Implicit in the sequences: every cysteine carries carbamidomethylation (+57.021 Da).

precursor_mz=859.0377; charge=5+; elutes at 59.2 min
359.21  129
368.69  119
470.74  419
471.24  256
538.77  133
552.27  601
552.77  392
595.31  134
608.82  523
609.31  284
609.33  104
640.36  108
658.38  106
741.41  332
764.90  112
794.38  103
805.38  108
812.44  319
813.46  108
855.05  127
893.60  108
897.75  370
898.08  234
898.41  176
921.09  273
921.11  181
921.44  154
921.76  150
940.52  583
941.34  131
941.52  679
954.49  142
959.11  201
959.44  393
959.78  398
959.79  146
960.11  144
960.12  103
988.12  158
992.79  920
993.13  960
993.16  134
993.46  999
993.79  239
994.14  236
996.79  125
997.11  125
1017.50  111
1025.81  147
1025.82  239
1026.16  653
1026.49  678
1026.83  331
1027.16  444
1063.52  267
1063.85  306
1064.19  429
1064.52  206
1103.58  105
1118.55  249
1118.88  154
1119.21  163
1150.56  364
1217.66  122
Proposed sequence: FGPKPITAQYLVTNADYIACHFQEYVKRFDMLDAIR (prob. 90%)
Chemical formula: C197H296N50O54S2; Mass error: +3.0 ppm; Bond coverage: 12 of 35; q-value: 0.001; Precursor neutral mass: 4290.152 Da; Order taken from the database: F1-I6, D16-I18, A19-D33, A34-R36
Fragment ions: y3 359.21, b9²⁺ 470.74, b10²⁺ 552.27, b11²⁺ 608.82, b6 640.36, b12²⁺ 658.38, b7 741.41, b8-H2O 794.38, b8 812.44, b8 isotope 813.46, y21³⁺ 897.75, y22³⁺ 921.44, b9 940.52, b9 isotope 941.34, y23³⁺ 959.44, b18-H2O²⁺ 988.12, y24³⁺ 993.13, b18²⁺ 997.11, y25³⁺ 1026.16, y26³⁺ 1063.85, b10 1103.58, y9-H2O 1118.55, y18²⁺ 1150.56

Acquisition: The sample analysed here came from Euglena gracilis. Sample conditions: strain: NIES-48; material: cells; treatment: anaerobic (sealed, dark, no shaking, 2 days); medium: nitrogen-free modified Cramer-Myers medium pH 3.5; extract: K-epsilon-GG ubiquitin remnant peptide enrichment; method: timsTOF HT, 60 min gradient, DDA. Protease for the digest: trypsin. MS2 resolution: low (0.5 m/z tolerance).